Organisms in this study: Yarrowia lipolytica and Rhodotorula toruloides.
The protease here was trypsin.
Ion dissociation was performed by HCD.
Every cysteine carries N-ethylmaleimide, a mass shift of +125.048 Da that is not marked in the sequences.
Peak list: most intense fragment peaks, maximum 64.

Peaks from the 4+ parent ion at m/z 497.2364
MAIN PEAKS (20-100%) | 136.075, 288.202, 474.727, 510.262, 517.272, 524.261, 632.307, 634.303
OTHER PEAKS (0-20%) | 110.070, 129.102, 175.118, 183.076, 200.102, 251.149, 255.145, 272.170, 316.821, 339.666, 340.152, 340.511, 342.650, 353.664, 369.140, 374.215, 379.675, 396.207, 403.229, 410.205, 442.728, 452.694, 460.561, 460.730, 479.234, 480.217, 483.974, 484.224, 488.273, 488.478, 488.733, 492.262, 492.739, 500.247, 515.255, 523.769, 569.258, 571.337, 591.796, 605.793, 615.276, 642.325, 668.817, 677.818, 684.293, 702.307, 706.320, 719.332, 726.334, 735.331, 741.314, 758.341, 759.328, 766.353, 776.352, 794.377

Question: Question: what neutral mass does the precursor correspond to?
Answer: Multiplying (m/z − 1.00728) by 4 gives a neutral mass of 1984.916 Da.

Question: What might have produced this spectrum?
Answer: RHM(+15.99)QHIEVYGSDNDLR (secure, 99%)

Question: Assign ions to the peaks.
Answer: b7++ at 474.727; b8++ at 524.261; imm(Y) at 136.075; y2 at 288.202; b10++ at 634.303; y4 at 517.272; y1 at 175.118; y3 at 403.229; y7 at 776.352; b5++ at 353.664; b9++ at 605.793; b6++ at 410.205; b11-H2O++ at 668.817; y7-NH3 at 759.328; y6 at 719.332; b5 at 706.320; b12++ at 735.331; y5-NH3 at 615.276; b8-H2O++ at 515.255; y4-NH3 at 500.247; b7+++ at 316.821; imm(H) at 110.070; b12-H2O++ at 726.334; parent-H2O++++ at 492.739; y7-H2O at 758.341; b11++ at 677.818; y6-NH3 at 702.307; b4 at 569.258; y7-H2O++ at 379.675; int HI at 251.149; b5-CH4SO at 642.325

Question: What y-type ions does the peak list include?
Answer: y1, y2, y3, y4, y6 and y7.

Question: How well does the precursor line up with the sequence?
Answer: Compared with the calculated m/z (497.2366), the error amounts to -0.4 ppm.

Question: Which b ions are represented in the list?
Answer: b4, b5, b6, b7, b8, b9, b10, b11 and b12.

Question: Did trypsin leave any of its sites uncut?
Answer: The enzyme failed to cut after R1, giving a count of 1.